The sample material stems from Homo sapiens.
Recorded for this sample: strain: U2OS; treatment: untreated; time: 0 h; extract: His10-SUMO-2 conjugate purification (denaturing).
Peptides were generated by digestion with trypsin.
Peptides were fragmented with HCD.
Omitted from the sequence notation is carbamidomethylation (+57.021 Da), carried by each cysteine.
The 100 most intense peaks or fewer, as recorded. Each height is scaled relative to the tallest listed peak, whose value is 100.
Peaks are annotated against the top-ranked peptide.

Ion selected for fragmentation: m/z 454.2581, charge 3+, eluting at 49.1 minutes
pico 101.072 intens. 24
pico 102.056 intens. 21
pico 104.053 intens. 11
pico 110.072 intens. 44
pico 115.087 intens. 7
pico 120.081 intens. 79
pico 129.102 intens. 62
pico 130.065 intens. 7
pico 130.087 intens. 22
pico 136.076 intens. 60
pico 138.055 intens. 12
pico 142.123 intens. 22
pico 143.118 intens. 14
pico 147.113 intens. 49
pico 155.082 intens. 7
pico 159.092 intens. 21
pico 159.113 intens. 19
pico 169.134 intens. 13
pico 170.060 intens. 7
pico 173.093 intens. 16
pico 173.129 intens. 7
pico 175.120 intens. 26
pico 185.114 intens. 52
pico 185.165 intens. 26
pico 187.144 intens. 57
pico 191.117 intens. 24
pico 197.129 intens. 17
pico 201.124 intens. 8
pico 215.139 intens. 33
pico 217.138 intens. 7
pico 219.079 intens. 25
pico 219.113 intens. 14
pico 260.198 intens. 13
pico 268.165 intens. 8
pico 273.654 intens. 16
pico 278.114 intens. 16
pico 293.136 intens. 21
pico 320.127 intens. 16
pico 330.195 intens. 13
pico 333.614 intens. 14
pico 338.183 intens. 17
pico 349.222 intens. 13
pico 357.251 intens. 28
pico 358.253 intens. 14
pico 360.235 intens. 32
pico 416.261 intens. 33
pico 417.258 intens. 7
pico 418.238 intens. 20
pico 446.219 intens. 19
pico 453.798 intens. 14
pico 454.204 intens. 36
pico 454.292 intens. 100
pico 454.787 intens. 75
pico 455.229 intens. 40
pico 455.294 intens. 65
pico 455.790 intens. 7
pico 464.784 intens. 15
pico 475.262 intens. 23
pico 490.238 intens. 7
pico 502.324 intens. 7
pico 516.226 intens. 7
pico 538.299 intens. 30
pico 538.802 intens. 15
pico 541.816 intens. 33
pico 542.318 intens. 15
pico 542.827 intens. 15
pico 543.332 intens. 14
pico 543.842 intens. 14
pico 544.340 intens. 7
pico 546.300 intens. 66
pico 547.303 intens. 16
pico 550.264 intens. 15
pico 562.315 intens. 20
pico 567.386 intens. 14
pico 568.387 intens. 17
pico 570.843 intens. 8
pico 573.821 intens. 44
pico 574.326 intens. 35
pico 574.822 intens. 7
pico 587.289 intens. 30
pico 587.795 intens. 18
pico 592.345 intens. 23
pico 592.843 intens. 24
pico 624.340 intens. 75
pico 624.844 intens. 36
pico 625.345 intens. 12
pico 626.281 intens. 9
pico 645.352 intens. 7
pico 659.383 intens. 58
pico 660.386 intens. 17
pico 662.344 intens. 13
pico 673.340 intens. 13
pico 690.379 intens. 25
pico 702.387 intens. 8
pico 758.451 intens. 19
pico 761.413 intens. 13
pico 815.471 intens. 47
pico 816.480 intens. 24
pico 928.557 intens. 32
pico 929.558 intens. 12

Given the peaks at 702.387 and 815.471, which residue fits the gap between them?
A residue mass of 113.084, that of leucine or isoleucine (L/I), matches the observed gap of 113.084.

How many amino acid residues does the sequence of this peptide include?
13 amino acid residues.

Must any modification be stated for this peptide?
Yes, the peptide is modified: oxidation on M4.

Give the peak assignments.
624.340 is y12²⁺; 546.300 is b5; 129.102 is y1-H2O; 659.383 is y6; 187.144 is a2; 147.113 is y1; 815.471 is b8; 573.821 is y11²⁺; 624.844 is y12²⁺+i; 574.326 is y11²⁺+i; 541.816 is y11-CH4SO²⁺; 215.139 is b2; 928.557 is y9; 360.235 is y3; 538.299 is y10²⁺; 816.480 is b8+i; 592.843 is y12-CH4SO²⁺+i; 475.262 is y4; 592.345 is y12-CH4SO²⁺; 130.087 is y1-NH3; 758.451 is y7; 197.129 is b2-H2O; 660.386 is y6+i; 320.127 is internal TAM(+15.99); 273.654 is y5²⁺; 547.303 is b5+i; 464.784 is y9²⁺; 542.318 is y11-CH4SO²⁺+i; 538.802 is y10²⁺+i; 330.195 is y6²⁺; 929.558 is y9+i; 625.345 is y12²⁺+2i; 104.053 is Imm-M; 268.165 is b3-H2O; 702.387 is b7; 574.822 is y11²⁺+2i

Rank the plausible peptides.
ITAM(+15.99)LGVLADGRK [0.99]

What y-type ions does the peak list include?
y1, y3, y4, y5, y6, y7, y9, y10, y11 and y12.

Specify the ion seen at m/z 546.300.
The ion observed at m/z 546.300 is b5. It represents the first 5 residues (ITAML), charge 1+.

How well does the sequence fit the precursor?
Against the calculated m/z of 454.2588, the error is -1.4 ppm.

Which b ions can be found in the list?
b2, b5, b7 and b8.